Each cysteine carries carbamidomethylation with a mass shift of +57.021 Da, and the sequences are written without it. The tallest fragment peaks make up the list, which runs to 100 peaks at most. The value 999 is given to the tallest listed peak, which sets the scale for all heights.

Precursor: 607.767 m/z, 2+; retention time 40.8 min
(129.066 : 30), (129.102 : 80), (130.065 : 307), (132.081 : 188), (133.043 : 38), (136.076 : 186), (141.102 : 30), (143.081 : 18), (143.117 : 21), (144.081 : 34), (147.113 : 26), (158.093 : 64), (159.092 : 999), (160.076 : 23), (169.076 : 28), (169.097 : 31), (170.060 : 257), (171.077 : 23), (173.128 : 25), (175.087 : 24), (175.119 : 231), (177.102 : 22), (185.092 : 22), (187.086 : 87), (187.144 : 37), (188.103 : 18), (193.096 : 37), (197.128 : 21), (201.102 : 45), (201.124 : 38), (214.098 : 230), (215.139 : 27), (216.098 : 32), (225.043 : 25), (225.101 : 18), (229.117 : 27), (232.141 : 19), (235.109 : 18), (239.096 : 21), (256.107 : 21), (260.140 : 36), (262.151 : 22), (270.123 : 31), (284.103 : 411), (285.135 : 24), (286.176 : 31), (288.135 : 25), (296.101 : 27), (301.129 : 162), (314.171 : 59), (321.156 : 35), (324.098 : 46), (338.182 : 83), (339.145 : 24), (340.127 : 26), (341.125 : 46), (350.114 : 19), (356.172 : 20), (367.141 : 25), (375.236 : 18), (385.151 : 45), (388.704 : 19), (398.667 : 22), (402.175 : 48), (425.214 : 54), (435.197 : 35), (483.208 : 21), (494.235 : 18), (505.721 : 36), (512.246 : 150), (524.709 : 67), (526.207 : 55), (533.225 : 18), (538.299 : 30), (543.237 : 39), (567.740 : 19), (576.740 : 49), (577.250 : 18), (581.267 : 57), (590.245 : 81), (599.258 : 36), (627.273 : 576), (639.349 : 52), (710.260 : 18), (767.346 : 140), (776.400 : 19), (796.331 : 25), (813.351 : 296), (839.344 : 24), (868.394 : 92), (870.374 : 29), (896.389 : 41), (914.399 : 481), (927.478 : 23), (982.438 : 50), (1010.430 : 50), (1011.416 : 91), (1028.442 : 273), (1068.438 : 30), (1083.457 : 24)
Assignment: WNTWS(+27.99)SSYR - 0.90
Formula: C55H71N15O17; Explained intensity: 58%; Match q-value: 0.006; Protein: Beta-crystallin B1 (CRYBB1, P53674); Residues: 124-132; Organism: Homo sapiens; Stretches of unproven order: none
Assignments: immonium Y at 136.076, y1-NH3 at 158.093, immonium W at 159.092, y1 at 175.119, int. NT-CO at 188.103, int. NT at 216.098, int. TW-CO at 260.140, int. TW-H2O at 270.123, b2-NH3 at 284.103, int. TW at 288.135, b2 at 301.129, y2-NH3 at 321.156, y2 at 338.182, b3-NH3 at 385.151, y6-NH3^2 at 398.667, b3 at 402.175, y3 at 425.214, y4-H2O at 494.235, y8-H2O^2 at 505.721, y4 at 512.246, y5 at 627.273, y6-NH3 at 796.331, y6 at 813.351, y7-H2O at 896.389, y7 at 914.399, y8-H2O at 1010.430, y8-NH3 at 1011.416, y8 at 1028.442

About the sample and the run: Sample organism: Homo sapiens. The sample: material: lens fiber cells; extract: urea-insoluble fraction; lens region: inner nucleus. The peptides result from digestion with trypsin. Peptides were fragmented with HCD and the spectra were recorded on Q Exactive.